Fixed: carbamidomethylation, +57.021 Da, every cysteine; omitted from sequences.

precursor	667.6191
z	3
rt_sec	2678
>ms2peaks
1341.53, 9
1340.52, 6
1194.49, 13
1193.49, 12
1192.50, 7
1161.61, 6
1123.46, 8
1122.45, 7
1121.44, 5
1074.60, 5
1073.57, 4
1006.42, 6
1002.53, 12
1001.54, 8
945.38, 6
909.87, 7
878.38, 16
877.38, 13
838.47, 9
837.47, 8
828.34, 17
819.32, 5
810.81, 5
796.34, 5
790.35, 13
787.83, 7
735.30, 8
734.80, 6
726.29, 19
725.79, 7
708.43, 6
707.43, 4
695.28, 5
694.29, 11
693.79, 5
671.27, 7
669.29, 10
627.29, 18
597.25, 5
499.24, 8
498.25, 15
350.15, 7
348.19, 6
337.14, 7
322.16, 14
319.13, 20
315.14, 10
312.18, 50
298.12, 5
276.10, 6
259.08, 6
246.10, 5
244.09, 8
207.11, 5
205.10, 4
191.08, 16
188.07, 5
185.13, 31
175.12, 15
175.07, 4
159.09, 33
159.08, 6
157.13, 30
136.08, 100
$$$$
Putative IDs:
1. IAYWQM[Oxidation]ADESYEADHR - 98%
PTMs: oxidation on M6; Formula: C87H121N23O30S; Error: -0.8 ppm; Matched intensity: 58%; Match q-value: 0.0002; Source protein: Dipeptidyl-peptidase 5 (AO090011000795-A, Q9Y8E3); Order not shown by the fragments: I1-A2, W4-M6, A13-D14
Annotated peaks: 136.08 imm(Y) | 157.13 a2 | 159.09 imm(W) | 175.12 y1 | 185.13 b2 | 205.10 y3-H2O++ | 276.10 int QM[Oxidation] | 312.18 y2 | 315.14 int WQ | 322.16 int YW-CO | 348.19 b3 | 350.15 int YW | 498.25 y4 | 627.29 y5 | 725.79 y12-NH3++ | 790.35 y6 | 877.38 y7 | 1006.42 y8 | 1121.44 y9 | 1122.45 y9 13C | 1123.46 y9 13C2 | 1192.50 y10 | 1193.49 b10-H2O | 1194.49 b10-NH3

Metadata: The study's record names Lathyrus oleraceus and Aspergillus oryzae RIB40. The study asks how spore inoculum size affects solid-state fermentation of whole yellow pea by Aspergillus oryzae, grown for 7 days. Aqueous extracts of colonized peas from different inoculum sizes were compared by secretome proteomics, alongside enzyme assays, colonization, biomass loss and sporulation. Aqueous extracts of colonized peas; SDC lysis, TCEP/CAA reduction-alkylation, Lys-C/trypsin digestion, C18 cleanup; nanoLC C18 85 min gradient, Orbitrap Exploris 480 DDA HCD, technical triplicates. Experimental condition: material: aqueous extract of colonized pea; time: 7 days; medium: whole yellow pea (solid-state fermentation). Proteolytic enzyme: trypsin. The data come from Orbitrap Exploris 480.